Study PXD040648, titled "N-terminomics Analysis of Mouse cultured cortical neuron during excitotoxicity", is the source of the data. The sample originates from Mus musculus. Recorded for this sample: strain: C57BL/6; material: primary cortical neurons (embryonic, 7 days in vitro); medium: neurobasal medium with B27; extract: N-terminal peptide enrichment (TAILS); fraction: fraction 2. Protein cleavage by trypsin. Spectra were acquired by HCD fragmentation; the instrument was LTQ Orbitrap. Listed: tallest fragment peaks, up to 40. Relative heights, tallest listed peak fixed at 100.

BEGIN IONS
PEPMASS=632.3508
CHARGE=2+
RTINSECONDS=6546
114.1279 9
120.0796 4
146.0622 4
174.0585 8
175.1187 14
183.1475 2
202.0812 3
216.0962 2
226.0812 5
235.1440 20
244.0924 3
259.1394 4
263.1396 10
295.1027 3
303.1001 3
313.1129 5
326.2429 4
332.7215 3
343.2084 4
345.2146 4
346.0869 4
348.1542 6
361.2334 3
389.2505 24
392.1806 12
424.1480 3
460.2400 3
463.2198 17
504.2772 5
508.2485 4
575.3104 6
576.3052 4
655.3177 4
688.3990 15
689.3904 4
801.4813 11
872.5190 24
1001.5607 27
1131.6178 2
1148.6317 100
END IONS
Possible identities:
* [Dimethyl]-SFEALLADLTR (probable, 90%)
Modified residues: dimethylation on the N-terminus | Calculated monoisotopic mass: 1262.6871 Da | Precursor error: -0.0 ppm | Intensity explained: 78% | Bond coverage: 9 of 10 | From protein: Serine/threonine-protein kinase DCLK1 (Dclk1, Q9JLM8) | Location: 83-93 | Observed mass: 1262.687 Da
Peak labels: y1 (175.1187), y3 (389.2505), y4 (504.2772), y5 (575.3104), y6 (688.3990), y7 (801.4813), y8 (872.5190), y9 (1001.5607), y10 (1148.6317), b2 (263.1396), b3 (392.1806), b4 (463.2198), b5 (576.3052), b6 (689.3904), y2-NH3 (259.1394), a2 (235.1440), internal-FEA (348.1542), immonium F (120.0796)